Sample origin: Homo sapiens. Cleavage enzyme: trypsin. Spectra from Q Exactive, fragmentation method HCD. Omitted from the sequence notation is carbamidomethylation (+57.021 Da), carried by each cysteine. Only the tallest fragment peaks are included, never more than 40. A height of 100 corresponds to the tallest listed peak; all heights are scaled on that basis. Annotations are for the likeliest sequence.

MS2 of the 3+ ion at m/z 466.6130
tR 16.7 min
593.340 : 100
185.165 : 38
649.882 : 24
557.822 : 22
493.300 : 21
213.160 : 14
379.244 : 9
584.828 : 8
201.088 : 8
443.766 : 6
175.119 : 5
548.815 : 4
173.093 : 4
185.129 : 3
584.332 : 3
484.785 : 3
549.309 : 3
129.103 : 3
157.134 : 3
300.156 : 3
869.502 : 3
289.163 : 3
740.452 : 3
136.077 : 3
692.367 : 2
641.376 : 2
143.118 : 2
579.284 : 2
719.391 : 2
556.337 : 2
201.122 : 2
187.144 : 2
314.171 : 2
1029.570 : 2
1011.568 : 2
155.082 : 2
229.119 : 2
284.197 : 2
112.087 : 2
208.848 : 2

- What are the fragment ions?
  175.12 (y1 +R), 289.16 (y3 +GG), 379.24 (y7++), 443.77 (y8++ +E), 493.30 (y9++ +V), 557.82 (y10++ +E), 593.34 (y11++ +A), 649.88 (y12++ +L), 213.16 (b2 +VL), 284.20 (b3 +A), 556.34 (y5-NH3), 740.45 (y7-NH3), 869.50 (y8-NH3), 484.79 (y9-NH3++), 548.82 (y10-H2O++), 549.31 (y10-NH3++), 584.33 (y11-H2O++), 584.83 (y11-NH3++), 641.38 (y12-NH3++), 185.17 (a2), 157.13 (internal-LA-CO), 173.09 (internal-AE-CO), 185.13 (internal-LA), 201.09 (internal-AE), 201.12 (internal-EV-CO), 229.12 (internal-EV), 300.16 (internal-AEV), 314.17 (internal-LAE), 112.09 (imm. R-NH3)

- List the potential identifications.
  {"VLAEVEALKRGGR": 0.99}